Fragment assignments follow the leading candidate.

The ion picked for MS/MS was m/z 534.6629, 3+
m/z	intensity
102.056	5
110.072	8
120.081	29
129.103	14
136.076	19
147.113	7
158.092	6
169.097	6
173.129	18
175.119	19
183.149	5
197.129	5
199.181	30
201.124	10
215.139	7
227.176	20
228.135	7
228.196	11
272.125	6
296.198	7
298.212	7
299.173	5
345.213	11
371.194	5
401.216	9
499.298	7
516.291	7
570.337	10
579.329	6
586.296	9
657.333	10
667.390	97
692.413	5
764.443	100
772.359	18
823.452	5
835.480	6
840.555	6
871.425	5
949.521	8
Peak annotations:
158.092: y1-NH3
169.097: internal-AP
173.129: internal-TV-CO
175.119: y1
197.129: internal-LT-H2O
199.181: a2
201.124: internal-TV
215.139: internal-LT
227.176: b2
228.135: internal-LN
299.173: internal-LNA
499.298: y4
570.337: y5
667.390: y6
764.443: y7
835.480: y8
949.521: y9
Interpretation: LLLTVLNAPPAVQPR (99%)
Calculated monoisotopic mass: 1600.9665 Da
Intensity explained: 63%
Bond coverage: 8 of 14
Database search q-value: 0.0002
Precursor neutral mass: 1600.967 Da

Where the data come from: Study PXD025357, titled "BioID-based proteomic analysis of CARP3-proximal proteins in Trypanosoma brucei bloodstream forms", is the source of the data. The sample was taken from Trypanosoma brucei. Conditions of this sample: material: cells; time: bloodstream form. Proteins were cut into peptides with trypsin. Instrument | Q Exactive. Multiply charged fragments may be listed at their singly charged m/z, since the data were charge-deconvoluted.